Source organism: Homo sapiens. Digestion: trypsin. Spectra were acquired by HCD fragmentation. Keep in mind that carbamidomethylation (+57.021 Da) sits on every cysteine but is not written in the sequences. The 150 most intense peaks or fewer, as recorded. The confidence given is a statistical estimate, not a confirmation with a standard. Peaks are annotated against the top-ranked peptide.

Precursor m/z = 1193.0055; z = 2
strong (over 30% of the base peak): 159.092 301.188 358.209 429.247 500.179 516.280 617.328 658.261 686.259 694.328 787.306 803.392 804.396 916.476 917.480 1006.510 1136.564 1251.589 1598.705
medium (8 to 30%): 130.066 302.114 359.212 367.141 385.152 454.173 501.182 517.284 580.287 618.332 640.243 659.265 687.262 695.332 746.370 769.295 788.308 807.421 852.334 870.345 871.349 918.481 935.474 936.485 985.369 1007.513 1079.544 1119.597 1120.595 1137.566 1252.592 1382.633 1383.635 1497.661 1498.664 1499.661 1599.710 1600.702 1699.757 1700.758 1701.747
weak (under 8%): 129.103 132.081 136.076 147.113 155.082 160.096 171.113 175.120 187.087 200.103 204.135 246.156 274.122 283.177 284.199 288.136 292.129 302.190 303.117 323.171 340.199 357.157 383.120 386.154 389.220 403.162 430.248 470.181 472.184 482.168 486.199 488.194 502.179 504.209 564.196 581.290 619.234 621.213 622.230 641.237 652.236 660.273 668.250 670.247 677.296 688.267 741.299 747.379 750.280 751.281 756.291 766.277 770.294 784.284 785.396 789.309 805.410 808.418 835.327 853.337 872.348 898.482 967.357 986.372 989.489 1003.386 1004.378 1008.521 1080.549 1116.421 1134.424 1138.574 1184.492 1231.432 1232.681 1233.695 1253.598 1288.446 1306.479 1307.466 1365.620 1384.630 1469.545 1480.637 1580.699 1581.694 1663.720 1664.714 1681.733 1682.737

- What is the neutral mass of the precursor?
  2383.996 Da, which is the difference m/z − 1.00728 multiplied by 2.

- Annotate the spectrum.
  147.11: y1+
204.14: y2+
301.19: y3+
358.21: y4+
429.25: y5+
516.28: y6+
617.33: y7+
746.37: y8+
803.39: y9+
916.48: y10+
1079.54: y11+
1136.56: y12+
1251.59: y13+
1382.63: y14+
1497.66: y15+
1598.71: y16+
1699.76: y17+
385.15: b3+
500.18: b4+
686.26: b5+
787.31: b6+
1003.39: b8+
1134.42: b9+
1306.48: b11+
1469.55: b12+
129.10: y1-H2O+
283.18: y3-H2O+
340.20: y4-H2O+
1480.64: y15-NH3+
1580.70: y16-H2O+
1681.73: y17-H2O+
367.14: b3-H2O+
482.17: b4-H2O+
668.25: b5-H2O+
769.30: b6-H2O+
870.35: b7-H2O+
985.37: b8-H2O+
1116.42: b9-H2O+
1231.43: b10-H2O+
357.16: a3+
472.18: a4+
658.26: a5+
1184.49: prec-NH3++
155.08: GP internal
171.11: LG internal
274.12: SW internal
288.14: WT internal
302.11: WD internal
403.16: DWT internal
488.19: WDW internal
504.21: DWTT internal
136.08: Y immonium
159.09: W immonium
160.10: W immonium isotope
302.19: y3+ isotope
303.12: WD internal isotope
359.21: y4+ isotope
386.15: b3+ isotope
430.25: y5+ isotope
501.18: b4+ isotope
517.28: y6+ isotope
618.33: y7+ isotope
659.27: a5+ isotope
660.27: a5+ 2nd isotope
687.26: b5+ isotope
688.27: b5+ 2nd isotope
747.38: y8+ isotope
770.29: b6-H2O+ isotope
788.31: b6+ isotope
789.31: b6+ 2nd isotope
804.40: y9+ isotope
871.35: b7-H2O+ isotope
872.35: b7-H2O+ 2nd isotope
917.48: y10+ isotope
918.48: y10+ 2nd isotope
986.37: b8-H2O+ isotope
1080.55: y11+ isotope
1137.57: y12+ isotope
1138.57: y12+ 2nd isotope
1252.59: y13+ isotope
1253.60: y13+ 2nd isotope
1383.64: y14+ isotope
1384.63: y14+ 2nd isotope
1498.66: y15+ isotope
1499.66: y15+ 2nd isotope
1581.69: y16-H2O+ isotope
1599.71: y16+ isotope
1600.70: y16+ 2nd isotope
1682.74: y17-H2O+ isotope
1700.76: y17+ isotope
1701.75: y17+ 2nd isotope

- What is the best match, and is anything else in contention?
  (-17.03)-QSWDWTTDMDGYLGETSAGPGK, secure

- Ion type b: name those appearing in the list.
  b3, b4, b5, b6, b8, b9, b11 and b12.

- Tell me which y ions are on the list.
  y1, y2, y3, y4, y5, y6, y7, y8, y9, y10, y11, y12, y13, y14, y15, y16 and y17.

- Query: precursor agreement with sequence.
  The error is +2.6 ppm relative to the theoretical m/z of 1193.0024.

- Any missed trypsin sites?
  Count: 0.